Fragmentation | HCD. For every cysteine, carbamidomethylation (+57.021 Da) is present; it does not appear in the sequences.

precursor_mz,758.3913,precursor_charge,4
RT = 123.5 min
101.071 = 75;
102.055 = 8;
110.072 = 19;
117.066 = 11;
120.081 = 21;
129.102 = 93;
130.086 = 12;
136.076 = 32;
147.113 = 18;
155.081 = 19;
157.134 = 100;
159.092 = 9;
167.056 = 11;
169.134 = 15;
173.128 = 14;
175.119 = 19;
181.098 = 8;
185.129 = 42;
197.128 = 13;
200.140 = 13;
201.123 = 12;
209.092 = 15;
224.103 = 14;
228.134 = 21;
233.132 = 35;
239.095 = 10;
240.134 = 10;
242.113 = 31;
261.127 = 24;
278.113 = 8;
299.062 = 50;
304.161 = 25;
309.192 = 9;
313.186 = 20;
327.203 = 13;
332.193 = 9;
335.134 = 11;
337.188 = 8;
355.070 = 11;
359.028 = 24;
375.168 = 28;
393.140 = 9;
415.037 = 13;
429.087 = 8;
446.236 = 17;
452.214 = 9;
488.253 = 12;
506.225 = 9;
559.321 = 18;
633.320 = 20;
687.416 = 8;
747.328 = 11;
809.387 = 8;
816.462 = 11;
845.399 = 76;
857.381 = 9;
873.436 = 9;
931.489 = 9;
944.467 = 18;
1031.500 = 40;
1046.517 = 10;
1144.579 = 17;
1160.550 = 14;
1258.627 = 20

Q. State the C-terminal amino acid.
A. It is lysine (K).

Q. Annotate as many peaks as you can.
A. 147.113 = y1 +K | 332.193 = y3 +NA | 446.236 = y4 +N | 559.321 = y5 +L | 687.416 = y6 +K | 816.462 = y7 +E | 931.489 = y8 +D | 1046.517 = y9 +D | 1160.550 = y10 +N | 809.387 = y14^2 | 873.436 = y15^2 +K | 185.129 = b2 +AI | 313.186 = b3 +Q | 129.102 = y1-H2O | 130.086 = y1-NH3 | 200.140 = y2-H2O | 201.123 = y2-NH3 | 157.134 = a2 | 224.103 = internal PGS-H2O | 242.113 = internal PGS | 393.140 = internal NYD | 506.225 = internal INYD | 101.071 = imm. Q | 102.055 = imm. E | 136.076 = imm. Y

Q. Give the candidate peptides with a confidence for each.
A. AIQPGSINYDLLKTENLNDDEKLNNAK
Match confidence: secure, 99%

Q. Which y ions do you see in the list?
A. y1, y3, y4, y5, y6, y7, y8, y9, y10, y14 and y15.

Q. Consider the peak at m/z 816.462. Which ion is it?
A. m/z 816.462 is assigned as y7, that is, the last 7 residues (EKLNNAK), charge 1+.

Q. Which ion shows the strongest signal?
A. The ion at m/z 157.134 is a2, corresponding to the first 2 residues (AI), charge 1+, minus CO.

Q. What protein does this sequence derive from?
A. Plastin-2 (LCP1, P13796), residues 558 to 584.